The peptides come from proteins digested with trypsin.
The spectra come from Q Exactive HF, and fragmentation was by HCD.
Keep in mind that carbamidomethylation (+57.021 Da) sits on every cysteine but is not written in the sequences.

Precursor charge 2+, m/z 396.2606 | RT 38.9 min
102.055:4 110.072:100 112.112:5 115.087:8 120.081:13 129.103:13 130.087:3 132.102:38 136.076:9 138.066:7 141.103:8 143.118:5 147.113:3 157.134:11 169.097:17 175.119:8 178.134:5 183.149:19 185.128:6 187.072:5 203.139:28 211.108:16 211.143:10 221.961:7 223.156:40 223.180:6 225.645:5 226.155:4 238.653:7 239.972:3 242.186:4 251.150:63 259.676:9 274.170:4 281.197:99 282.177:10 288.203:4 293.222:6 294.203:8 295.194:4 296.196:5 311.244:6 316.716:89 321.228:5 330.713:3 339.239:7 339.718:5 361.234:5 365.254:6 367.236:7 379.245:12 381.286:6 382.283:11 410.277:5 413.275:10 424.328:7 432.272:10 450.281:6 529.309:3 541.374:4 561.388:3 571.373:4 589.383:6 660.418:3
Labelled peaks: 110.072 -> immonium H | 251.150 -> b2 | 223.156 -> a2 | 132.102 -> y1 | 203.139 -> y2 | 379.245 -> b3 | 413.275 -> y4 | 339.239 -> internal LKP | 238.653 -> b4 2+ | 185.128 -> y2-H2O | 589.383 -> b5 | 361.234 -> b3-H2O | 410.277 -> internal KPIA | 571.373 -> b5-H2O | 295.194 -> b5 2+ | 541.374 -> y5 | 561.388 -> a5 | 330.713 -> b6 2+ | 660.418 -> b6
Ranked matches:
#1 HLKPIAL (90%)
Mods: none
Precursor error: +0.2 ppm
Backbone bonds with an ion: 5 of 6
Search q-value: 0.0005